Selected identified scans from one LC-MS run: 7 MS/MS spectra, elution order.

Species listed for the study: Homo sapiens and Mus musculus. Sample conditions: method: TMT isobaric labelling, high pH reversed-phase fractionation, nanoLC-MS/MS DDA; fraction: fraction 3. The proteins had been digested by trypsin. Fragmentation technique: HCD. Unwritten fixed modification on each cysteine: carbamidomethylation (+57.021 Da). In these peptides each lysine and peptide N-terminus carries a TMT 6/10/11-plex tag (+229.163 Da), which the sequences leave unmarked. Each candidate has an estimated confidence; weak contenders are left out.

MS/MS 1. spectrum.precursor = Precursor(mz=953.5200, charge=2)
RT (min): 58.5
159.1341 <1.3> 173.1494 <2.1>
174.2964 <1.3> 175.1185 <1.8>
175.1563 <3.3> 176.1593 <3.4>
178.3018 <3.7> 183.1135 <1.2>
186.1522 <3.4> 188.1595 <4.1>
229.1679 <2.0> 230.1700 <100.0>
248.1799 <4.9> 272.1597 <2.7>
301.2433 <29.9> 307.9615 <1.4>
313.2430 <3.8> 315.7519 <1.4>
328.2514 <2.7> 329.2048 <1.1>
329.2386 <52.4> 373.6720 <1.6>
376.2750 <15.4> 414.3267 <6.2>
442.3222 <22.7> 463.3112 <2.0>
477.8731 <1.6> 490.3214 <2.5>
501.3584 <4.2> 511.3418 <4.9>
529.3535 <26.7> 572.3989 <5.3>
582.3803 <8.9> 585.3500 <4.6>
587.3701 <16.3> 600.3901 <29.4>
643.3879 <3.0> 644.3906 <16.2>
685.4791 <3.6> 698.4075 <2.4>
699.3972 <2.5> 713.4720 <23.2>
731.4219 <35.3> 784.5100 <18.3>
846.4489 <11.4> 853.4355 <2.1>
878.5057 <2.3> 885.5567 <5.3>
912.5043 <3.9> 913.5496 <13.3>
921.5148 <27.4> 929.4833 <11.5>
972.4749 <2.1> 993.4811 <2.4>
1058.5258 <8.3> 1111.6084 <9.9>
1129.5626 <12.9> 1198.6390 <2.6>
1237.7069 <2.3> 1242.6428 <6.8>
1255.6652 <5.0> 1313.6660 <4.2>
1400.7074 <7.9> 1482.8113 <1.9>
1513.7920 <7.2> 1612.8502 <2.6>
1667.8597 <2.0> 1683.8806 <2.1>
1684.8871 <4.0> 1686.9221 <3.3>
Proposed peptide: VISALAEM[Oxidation]DSGPNK
How sure: 99%
Peaks accounted for: {"230.17": "whole tag", "272.16": "internal ISA", "301.24": "a1", "329.24": "b1", "376.28": "y1", "414.33": "a2", "442.32": "b2", "490.32": "y2", "501.36": "a3", "511.34": "b3-H2O", "529.35": "b3", "572.40": "a4", "582.38": "b4-H2O", "587.37": "y3", "600.39": "b4", "644.39": "y4", "685.48": "a5", "713.47": "b5", "731.42": "y5", "784.51": "b6", "846.45": "y6", "885.56": "a7", "913.55": "b7", "921.51": "parent-CH4SO++", "929.48": "y7-CH4SO", "993.48": "y7", "1058.53": "y8-CH4SO", "1129.56": "y9-CH4SO", "1242.64": "y10-CH4SO", "1255.67": "b11-CH4SO", "1513.79": "y13-CH4SO"}

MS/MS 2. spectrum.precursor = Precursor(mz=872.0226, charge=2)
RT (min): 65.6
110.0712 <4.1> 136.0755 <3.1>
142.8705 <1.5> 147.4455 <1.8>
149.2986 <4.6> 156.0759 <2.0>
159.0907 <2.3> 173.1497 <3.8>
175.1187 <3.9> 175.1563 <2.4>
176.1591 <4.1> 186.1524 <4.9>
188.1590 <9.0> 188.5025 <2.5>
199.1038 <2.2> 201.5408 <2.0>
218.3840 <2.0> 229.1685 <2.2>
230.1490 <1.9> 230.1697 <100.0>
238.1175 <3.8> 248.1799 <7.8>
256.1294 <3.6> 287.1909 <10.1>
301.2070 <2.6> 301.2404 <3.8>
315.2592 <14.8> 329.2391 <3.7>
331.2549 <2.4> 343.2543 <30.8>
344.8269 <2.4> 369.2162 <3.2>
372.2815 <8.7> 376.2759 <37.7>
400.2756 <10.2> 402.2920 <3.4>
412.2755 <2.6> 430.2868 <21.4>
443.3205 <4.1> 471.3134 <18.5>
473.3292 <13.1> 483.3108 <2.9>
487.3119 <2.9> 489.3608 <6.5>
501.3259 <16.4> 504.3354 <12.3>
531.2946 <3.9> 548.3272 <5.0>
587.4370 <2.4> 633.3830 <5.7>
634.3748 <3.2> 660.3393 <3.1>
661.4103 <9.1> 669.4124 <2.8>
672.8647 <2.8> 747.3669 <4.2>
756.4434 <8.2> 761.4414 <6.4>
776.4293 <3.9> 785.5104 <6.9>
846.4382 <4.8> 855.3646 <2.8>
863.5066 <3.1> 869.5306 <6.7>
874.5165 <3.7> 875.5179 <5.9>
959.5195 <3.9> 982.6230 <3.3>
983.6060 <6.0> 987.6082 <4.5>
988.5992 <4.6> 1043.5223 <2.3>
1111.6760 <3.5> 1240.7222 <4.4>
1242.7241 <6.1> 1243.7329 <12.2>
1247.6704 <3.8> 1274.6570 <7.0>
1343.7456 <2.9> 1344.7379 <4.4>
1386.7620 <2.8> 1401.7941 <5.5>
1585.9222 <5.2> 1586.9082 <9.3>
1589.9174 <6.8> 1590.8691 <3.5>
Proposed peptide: LSAPSALLQEQK
How sure: 99%
Peaks accounted for: {"230.17": "whole tag", "238.12": "internal SAP-H2O", "256.13": "internal SAP", "315.26": "a1", "343.25": "b1", "369.22": "internal PSAL", "376.28": "y1", "402.29": "a2", "412.28": "b2-H2O", "430.29": "b2", "473.33": "a3", "483.31": "b3-H2O", "487.31": "y2-NH3", "501.33": "b3", "504.34": "y2", "633.38": "y3", "756.44": "b6", "761.44": "y4", "863.51": "parent-NH3++", "869.53": "b7", "874.52": "y5", "982.62": "b8", "987.61": "y6", "1242.72": "y9"}

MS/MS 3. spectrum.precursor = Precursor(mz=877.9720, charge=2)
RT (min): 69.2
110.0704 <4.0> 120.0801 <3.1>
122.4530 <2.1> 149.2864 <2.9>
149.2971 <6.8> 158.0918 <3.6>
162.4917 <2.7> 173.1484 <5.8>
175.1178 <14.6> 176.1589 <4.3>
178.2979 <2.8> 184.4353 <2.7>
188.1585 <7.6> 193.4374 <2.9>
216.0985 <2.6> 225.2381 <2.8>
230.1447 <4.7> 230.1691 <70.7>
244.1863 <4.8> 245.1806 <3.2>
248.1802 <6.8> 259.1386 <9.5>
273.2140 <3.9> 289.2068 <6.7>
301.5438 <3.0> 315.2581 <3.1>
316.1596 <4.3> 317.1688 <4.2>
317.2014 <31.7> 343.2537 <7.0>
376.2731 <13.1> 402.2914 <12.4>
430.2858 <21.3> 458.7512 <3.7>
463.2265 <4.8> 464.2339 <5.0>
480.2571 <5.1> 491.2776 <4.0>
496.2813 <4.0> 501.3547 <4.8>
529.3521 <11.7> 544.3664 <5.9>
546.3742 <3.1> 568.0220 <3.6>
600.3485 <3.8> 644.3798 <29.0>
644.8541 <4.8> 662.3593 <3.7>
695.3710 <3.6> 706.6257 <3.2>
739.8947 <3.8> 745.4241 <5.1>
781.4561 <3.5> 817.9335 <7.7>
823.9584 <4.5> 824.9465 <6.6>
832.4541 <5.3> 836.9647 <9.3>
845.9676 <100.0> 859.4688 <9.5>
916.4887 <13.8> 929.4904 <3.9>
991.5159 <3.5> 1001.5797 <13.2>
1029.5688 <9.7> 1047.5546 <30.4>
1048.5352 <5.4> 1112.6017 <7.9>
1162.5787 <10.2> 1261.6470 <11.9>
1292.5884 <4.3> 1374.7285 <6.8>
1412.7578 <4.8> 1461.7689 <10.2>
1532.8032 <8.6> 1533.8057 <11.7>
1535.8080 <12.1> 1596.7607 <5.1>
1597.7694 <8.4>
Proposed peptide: SIVDTNGIM[Oxidation]VFGTR
How sure: 99%
Peaks accounted for: {"120.08": "F immonium", "158.09": "y1-NH3", "175.12": "y1", "230.17": "whole tag", "259.14": "y2-NH3", "289.21": "a1", "316.16": "y3-NH3", "317.20": "b1", "402.29": "a2", "430.29": "b2", "463.23": "y4-NH3", "480.26": "y4", "501.35": "a3", "529.35": "b3", "644.38": "b4", "662.36": "y6-CH4SO", "745.42": "b5", "845.97": "parent-CH4SO++", "859.47": "b6", "916.49": "b7", "1001.58": "a8", "1029.57": "b8", "1047.55": "y10-CH4SO", "1162.58": "y11-CH4SO", "1261.65": "y12-CH4SO", "1374.73": "y13-CH4SO", "1461.77": "b12-H2O"}

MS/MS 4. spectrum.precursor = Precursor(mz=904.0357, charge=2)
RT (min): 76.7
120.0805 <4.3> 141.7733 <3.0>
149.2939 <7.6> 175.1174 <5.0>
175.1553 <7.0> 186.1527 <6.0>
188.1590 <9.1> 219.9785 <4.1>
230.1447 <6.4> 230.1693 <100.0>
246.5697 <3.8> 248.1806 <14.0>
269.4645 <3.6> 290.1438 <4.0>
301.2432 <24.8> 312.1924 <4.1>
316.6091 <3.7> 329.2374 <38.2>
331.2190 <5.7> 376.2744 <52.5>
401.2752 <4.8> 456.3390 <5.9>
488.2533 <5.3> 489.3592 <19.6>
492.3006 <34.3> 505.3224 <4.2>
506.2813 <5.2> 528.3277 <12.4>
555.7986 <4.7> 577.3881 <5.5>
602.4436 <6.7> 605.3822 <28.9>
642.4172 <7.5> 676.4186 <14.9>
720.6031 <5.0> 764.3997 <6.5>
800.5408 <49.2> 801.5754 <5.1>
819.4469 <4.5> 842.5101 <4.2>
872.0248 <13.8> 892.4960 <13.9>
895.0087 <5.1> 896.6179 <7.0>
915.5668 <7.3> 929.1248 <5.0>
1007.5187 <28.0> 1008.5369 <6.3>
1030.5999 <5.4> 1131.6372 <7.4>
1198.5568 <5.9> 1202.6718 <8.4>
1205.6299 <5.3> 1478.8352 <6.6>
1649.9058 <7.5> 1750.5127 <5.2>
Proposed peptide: VYLATDDPTLLK
How sure: 99%
Peaks accounted for: {"230.17": "whole tag", "301.24": "a1", "312.19": "internal PTL", "329.24": "b1", "376.27": "y1", "489.36": "y2", "492.30": "b2", "577.39": "a3", "602.44": "y3", "605.38": "b3", "676.42": "b4", "800.54": "y5", "892.50": "b6", "915.57": "y6", "1007.52": "b7", "1030.60": "y7", "1131.64": "y8", "1202.67": "y9", "1205.63": "b9", "1478.84": "y11"}

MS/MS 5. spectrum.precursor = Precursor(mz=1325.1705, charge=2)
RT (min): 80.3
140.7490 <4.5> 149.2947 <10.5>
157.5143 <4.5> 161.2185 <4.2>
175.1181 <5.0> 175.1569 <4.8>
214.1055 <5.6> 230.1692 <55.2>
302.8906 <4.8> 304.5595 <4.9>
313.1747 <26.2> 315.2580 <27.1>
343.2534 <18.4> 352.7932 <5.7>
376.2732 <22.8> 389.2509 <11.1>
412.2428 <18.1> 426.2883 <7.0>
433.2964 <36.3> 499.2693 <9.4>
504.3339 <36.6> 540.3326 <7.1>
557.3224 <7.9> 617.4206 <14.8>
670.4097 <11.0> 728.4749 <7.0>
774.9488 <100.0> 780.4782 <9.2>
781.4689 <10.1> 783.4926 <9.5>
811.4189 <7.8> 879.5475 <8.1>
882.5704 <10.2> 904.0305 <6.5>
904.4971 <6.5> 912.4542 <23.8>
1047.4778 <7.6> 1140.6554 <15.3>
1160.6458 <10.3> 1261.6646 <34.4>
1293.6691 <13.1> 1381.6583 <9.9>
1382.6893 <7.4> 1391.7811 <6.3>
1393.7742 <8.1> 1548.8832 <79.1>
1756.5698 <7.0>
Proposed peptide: IM[Oxidation]NGEADAM[Oxidation]SLDGGFVYIAGK
How sure: 90%
Peaks accounted for: {"230.17": "whole tag", "315.26": "a1", "343.25": "b1", "376.27": "y1", "426.29": "b2-CH4SO", "433.30": "y2", "504.33": "y3", "540.33": "b3-CH4SO", "617.42": "y4", "780.48": "y5", "879.55": "y6", "912.45": "b7-CH4SO", "1140.66": "y9"}

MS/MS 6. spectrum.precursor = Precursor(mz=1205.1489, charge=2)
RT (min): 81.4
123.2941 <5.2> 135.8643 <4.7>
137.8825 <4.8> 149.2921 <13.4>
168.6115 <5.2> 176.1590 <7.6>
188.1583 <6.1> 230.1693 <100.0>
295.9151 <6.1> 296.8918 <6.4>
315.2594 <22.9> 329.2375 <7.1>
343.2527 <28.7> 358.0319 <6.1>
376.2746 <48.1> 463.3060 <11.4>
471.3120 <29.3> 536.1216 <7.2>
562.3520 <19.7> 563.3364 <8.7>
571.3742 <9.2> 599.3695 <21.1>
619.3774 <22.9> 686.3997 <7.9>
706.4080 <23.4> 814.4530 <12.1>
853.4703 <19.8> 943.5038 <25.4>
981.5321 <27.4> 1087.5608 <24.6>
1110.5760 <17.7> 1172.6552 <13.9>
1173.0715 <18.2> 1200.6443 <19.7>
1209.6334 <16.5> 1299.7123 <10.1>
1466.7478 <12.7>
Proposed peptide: IQQSQESGIVEGAFSGWK
How sure: 99%
Peaks accounted for: {"230.17": "whole tag", "315.26": "a1", "343.25": "b1", "376.27": "y1", "471.31": "b2", "562.35": "y2", "571.37": "a3", "599.37": "b3", "619.38": "y3", "686.40": "b4", "706.41": "y4", "814.45": "b5", "853.47": "y5", "943.50": "b6", "981.53": "y7", "1087.56": "b8", "1110.58": "y8", "1200.64": "b9", "1209.63": "y9", "1299.71": "b10"}

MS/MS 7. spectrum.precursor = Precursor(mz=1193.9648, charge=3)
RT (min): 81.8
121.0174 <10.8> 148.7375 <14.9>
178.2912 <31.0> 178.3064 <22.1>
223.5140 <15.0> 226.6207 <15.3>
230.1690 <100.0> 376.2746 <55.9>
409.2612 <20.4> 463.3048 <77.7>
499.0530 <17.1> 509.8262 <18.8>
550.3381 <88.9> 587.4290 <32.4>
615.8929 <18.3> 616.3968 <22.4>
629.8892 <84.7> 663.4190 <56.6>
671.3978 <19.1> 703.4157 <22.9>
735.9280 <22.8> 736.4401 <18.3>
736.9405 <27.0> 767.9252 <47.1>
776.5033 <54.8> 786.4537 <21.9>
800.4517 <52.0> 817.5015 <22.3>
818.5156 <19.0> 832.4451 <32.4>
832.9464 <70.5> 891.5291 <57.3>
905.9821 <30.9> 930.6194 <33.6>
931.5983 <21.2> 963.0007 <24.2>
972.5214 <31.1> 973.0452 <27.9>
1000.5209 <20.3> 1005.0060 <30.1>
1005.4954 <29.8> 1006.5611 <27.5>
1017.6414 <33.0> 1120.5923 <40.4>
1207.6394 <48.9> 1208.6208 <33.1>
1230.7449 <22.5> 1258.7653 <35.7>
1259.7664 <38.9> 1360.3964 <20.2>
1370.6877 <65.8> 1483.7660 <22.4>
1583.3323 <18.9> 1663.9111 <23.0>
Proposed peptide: KETISLQM[Oxidation]EEFNTAIYSNDDLLSSK
How sure: 99%
Peaks accounted for: {"230.17": "whole tag", "376.27": "y1", "409.26": "b3++", "463.30": "y2", "550.34": "y3", "587.43": "b1", "629.89": "b7++", "663.42": "y4", "703.42": "b8++", "767.93": "b9++", "776.50": "y5", "817.50": "b3", "832.45": "b10++", "891.53": "y6", "905.98": "b11++", "930.62": "b4", "963.00": "b12++", "1005.01": "b13-NH3++", "1006.56": "y7", "1017.64": "b5", "1120.59": "y8", "1207.64": "y9", "1258.77": "b7", "1259.77": "b7 13C", "1370.69": "y10", "1483.77": "y11", "1663.91": "b10"}